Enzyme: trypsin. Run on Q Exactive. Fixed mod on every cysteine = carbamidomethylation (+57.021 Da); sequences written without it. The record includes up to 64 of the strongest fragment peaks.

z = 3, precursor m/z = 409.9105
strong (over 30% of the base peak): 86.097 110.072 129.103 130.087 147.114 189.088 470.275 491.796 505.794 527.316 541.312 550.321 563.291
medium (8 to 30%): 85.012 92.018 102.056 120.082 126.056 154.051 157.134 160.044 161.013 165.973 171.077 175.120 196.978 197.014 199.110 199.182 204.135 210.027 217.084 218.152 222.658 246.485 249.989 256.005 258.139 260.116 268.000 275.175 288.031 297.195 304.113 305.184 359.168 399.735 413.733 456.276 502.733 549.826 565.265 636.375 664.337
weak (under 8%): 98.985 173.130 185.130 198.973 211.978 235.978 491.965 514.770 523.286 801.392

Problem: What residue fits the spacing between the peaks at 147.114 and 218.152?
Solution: They sit 71.038 apart, and that matches alanine (A) (residue mass 71.037).

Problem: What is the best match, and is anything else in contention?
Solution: RSDRPTLIAAK - secure

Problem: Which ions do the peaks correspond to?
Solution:
y1: 147.114
y2: 218.152
b3: 359.168
b4^2: 258.139
b7^2: 413.733
b8^2: 470.275
b9^2: 505.794
b10^2: 541.312
y1-18: 129.103
y1-17: 130.087
imm(L/I): 86.097

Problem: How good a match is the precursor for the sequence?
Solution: Referenced to the computed m/z of 409.9104, the error is +0.1 ppm.

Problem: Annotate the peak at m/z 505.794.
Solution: m/z 505.794 corresponds to b9^2, i.e. the first 9 residues (RSDRPTLIA), charge 2+.